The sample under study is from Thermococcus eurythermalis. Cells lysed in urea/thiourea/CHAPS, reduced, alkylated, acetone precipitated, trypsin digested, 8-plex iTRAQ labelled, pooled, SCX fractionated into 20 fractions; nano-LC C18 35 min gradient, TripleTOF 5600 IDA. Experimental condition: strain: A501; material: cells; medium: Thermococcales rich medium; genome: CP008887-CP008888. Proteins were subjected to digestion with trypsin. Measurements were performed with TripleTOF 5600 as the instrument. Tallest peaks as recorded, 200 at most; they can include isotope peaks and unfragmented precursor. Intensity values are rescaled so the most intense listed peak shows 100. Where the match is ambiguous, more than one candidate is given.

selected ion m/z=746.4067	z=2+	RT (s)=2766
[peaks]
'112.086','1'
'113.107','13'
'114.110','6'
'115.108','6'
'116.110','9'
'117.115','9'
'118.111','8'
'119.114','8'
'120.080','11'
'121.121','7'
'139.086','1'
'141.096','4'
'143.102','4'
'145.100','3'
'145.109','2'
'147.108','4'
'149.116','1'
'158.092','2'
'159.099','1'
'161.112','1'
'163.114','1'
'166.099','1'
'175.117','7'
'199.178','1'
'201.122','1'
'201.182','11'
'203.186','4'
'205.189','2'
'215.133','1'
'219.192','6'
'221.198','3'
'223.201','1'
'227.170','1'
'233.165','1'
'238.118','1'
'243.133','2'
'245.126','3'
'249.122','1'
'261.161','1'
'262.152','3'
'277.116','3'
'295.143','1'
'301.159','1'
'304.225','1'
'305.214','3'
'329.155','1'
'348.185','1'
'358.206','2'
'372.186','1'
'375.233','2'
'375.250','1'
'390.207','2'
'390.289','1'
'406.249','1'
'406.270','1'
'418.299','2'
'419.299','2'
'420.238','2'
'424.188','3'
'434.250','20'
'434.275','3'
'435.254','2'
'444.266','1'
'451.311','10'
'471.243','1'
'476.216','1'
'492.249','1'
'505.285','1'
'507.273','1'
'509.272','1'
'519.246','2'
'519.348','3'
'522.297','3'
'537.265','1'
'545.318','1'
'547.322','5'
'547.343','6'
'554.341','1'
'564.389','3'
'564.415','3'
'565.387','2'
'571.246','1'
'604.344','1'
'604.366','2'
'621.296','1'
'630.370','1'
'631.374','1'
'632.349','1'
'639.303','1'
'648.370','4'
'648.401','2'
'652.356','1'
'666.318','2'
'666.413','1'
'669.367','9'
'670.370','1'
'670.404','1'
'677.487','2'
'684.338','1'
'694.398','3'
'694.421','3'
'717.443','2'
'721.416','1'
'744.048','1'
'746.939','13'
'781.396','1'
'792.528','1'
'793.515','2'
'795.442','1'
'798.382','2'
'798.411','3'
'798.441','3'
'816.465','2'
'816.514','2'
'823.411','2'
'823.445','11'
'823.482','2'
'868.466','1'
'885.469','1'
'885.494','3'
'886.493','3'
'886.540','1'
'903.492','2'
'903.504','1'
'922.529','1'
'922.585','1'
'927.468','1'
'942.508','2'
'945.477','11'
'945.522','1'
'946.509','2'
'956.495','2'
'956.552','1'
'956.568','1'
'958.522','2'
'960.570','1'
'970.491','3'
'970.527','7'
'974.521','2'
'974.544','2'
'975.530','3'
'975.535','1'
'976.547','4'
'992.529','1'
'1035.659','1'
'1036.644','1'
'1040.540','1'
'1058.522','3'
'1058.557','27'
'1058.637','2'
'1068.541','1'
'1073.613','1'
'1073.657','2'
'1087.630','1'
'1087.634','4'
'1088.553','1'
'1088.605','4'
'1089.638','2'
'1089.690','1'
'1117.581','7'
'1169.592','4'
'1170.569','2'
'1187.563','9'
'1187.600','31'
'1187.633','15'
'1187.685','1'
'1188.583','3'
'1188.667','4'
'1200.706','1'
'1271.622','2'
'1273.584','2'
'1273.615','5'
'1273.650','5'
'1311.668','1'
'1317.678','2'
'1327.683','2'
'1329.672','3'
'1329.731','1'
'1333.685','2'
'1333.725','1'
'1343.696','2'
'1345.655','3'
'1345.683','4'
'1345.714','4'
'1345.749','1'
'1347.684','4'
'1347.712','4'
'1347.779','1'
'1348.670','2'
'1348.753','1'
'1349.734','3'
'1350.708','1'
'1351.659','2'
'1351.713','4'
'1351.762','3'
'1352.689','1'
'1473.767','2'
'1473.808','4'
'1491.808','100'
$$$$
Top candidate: (itraq8)-ELFEFFISR - near certain
Calculated monoisotopic mass: 1490.8076 Da | Matched intensity: 43% | Cleavages seen: 8 of 8 | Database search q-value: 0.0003 | From protein: Uncharacterized protein (TEU_03635, A0A097QSS5) | Residues: 383-391 | Protein's organism: Thermococcus eurythermalis
Peak labels:
y1: 175.117
y2: 262.152
y3: 375.233
y4: 522.297
y5: 669.367
y6: 798.411
y7: 945.477
y8: 1058.557
b1: 434.250
b2: 547.343
b3: 694.398
b4: 823.445
b5: 970.527
b6: 1117.581
b8: 1317.678
y1-NH3: 158.092
y2-NH3: 245.126
y3-NH3: 358.206
y6-NH3: 781.396
y7-H2O: 927.468
y8-H2O: 1040.540
a2: 519.348
a3: 666.413
precursor: 1491.808
internal LFEF: 537.265
imm. R-NH3: 112.086
tag reporter: 113.107
tag reporter: 114.110
tag reporter: 115.108
tag reporter: 116.110
tag reporter: 117.115
tag reporter: 118.111
tag reporter: 119.114
tag reporter: 121.121
b1 M+1: 435.254
y5 M+1: 670.370